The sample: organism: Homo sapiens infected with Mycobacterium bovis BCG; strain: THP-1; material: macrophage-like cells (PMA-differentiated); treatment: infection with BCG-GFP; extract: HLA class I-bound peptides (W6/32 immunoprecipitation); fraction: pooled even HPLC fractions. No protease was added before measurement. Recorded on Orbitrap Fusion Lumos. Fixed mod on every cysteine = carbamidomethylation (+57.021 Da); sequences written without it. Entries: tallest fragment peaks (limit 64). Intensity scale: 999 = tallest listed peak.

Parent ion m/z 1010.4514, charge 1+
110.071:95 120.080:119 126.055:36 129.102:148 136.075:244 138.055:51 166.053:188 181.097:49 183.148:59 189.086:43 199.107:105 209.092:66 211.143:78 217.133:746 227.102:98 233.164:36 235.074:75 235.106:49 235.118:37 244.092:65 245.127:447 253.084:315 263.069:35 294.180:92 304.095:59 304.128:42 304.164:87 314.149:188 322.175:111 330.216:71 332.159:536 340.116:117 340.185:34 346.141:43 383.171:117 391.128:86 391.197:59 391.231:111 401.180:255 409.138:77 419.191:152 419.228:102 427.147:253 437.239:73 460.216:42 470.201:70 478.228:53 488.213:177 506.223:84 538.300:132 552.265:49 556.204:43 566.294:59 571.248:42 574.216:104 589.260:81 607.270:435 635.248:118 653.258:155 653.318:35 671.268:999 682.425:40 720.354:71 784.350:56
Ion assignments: y1 (166.05); y2 (253.08); y3 (340.12); y4 (427.15); y5 (574.22); y6 (671.27); y7 (784.35); b2 (227.10); b3 (340.19); b4 (437.24); y2-CH4SO (189.09); y2-H2O (235.07); y4-H2O (409.14); y5-H2O (556.20); y6-CH4SO (607.27); y6-H2O (653.26); y7-CH4SO (720.35); b4-H2O (419.23); b5-H2O (566.29); a2 (199.11); internal PFS-H2O (314.15); internal PFS (332.16); internal PFSS (419.19); internal PFSSS (506.22); imm F (120.08)
Proposed peptide: EPIPFSSSM[+15.9949] (99%)
PTMs: oxidation on M9
Formula: C44H67N9O16S
Mass error: +1.5 ppm
Bond coverage: 7 of 8
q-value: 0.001
Precursor neutral mass: 1009.444 Da
Order not shown by the fragments: E1-P2